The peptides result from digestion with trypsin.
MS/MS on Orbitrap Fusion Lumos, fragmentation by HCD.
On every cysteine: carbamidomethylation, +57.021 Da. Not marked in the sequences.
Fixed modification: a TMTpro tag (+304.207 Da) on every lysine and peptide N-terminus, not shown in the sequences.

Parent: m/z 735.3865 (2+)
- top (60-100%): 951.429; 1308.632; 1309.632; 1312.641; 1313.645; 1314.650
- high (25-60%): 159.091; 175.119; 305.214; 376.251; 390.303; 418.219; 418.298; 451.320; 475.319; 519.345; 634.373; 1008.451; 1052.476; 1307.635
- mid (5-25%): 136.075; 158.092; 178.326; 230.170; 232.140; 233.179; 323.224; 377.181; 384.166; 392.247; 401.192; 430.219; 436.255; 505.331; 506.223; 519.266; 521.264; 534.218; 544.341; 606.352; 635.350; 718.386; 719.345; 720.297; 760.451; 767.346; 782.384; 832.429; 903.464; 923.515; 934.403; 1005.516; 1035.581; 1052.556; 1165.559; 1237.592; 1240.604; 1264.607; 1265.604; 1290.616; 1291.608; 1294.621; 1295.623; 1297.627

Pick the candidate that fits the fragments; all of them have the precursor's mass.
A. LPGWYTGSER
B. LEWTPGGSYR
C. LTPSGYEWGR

The answer is C.

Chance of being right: 99%
Annotated peaks:
| m/z | ion |
|---|---|
| 136.075 | imm. Y |
| 158.092 | y1-NH3 |
| 159.091 | imm. W |
| 175.119 | y1 |
| 232.140 | y2 |
| 305.214 | intact tag |
| 390.303 | a1 |
| 401.192 | y3-NH3 |
| 418.219 | y3 |
| 418.298 | b1 |
| 519.345 | b2 |
| 534.218 | internal-PSGYE |
| 720.297 | internal-PSGYEW |
| 760.451 | b5 |
| 767.346 | y6 |
| 923.515 | b6 |
| 934.403 | y8-NH3 |
| 951.429 | y8 |
| 1052.476 | y9 |
| 1052.556 | b7 |